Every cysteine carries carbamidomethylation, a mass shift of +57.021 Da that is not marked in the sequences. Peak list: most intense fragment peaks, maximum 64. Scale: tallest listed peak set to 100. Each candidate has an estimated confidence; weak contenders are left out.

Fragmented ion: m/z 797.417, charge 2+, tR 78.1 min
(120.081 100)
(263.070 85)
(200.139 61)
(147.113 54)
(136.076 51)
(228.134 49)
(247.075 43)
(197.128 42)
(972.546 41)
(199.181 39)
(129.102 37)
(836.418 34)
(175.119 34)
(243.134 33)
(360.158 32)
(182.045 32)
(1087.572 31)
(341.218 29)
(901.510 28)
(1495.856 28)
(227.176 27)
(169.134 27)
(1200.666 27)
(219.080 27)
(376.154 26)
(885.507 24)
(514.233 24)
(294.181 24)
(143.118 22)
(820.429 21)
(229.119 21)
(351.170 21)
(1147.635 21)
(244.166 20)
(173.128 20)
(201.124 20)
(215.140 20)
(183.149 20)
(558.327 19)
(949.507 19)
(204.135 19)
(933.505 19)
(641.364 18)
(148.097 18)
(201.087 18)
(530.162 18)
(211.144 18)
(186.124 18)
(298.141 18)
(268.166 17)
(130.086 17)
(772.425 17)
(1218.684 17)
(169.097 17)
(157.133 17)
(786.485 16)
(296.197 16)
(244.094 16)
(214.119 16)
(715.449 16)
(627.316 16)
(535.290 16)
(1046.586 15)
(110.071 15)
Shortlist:
1. DMIATLLATEALM(ox)GK [highly likely, 90%]
2. DM(ox)IATLLATEALMGK [less likely, 10%]
The site of the modification is ambiguous.
Modified residues: oxidation on M13
Calculated monoisotopic mass: 1592.8154 Da
Matched intensity: 24%
Protein: Methyltetrahydrofolate cobalamin methyltransferase (GQ588_00950, A0A857DDM9)
Organism: Dehalobacter restrictus
Interpreted peaks, assuming the first: 147.113 (y1), 247.075 (b2), 129.102 (y1-H2O), 836.418 (y8), 360.158 (b3), 219.080 (a2), 885.507 (y9-CH4SO), 514.233 (b5-H2O), 351.170 (y3), 949.507 (y9), 204.135 (y2), 186.124 (y2-H2O), 130.086 (y1-NH3), 772.425 (y8-CH4SO), 627.316 (b6-H2O), 535.290 (y5)

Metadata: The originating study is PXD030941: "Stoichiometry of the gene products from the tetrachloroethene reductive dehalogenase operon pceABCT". The biological source of the sample is Dehalobacter restrictus. Protein cleavage by trypsin. MS2 spectra: HCD, acquired on Orbitrap Exploris 480.